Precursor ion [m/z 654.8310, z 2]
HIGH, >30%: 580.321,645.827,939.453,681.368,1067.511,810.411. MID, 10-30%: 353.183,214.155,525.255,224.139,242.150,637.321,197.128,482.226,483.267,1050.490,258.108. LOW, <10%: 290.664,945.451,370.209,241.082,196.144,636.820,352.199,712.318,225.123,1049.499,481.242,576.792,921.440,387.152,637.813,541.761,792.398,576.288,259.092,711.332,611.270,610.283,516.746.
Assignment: QLQEETPPGGPR [99%]
Modified residues: none
Calculated monoisotopic mass: 1307.6470 Da
Error: +0.4 ppm
Share of listed intensity explained: 89%
Bonds covered: 6 of 11
Observed mass: 1307.647 Da
Stretches of unproven order: Q1-L2, P8-R12
Assignments:
m/z 214.155: a2
m/z 224.139: b2-18
m/z 225.123: b2-17
m/z 241.082: internal EE-18
m/z 242.150: b2
m/z 258.108: internal QE
m/z 259.092: internal EE
m/z 290.664: y6^2+
m/z 352.199: b3-18
m/z 353.183: b3-17
m/z 370.209: b3
m/z 387.152: internal QEE
m/z 481.242: b4-18
m/z 482.226: b4-17
m/z 483.267: y5
m/z 525.255: y10-18^2+
m/z 580.321: y6
m/z 610.283: b5-18
m/z 611.270: b5-17
m/z 645.827: p-18^2+
m/z 681.368: y7
m/z 711.332: b6-18
m/z 712.318: b6-17
m/z 792.398: y8-18
m/z 810.411: y8
m/z 921.440: y9-18
m/z 939.453: y9
m/z 1049.499: y10-18
m/z 1050.490: y10-17
m/z 1067.511: y10

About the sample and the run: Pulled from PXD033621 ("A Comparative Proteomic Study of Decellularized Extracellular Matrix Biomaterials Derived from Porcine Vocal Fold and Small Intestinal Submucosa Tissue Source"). Sample origin: Sus scrofa. Experimental condition: material: vocal fold; treatment: native (not decellularized). Proteolysis was carried out with trypsin. These spectra were measured on Orbitrap Fusion.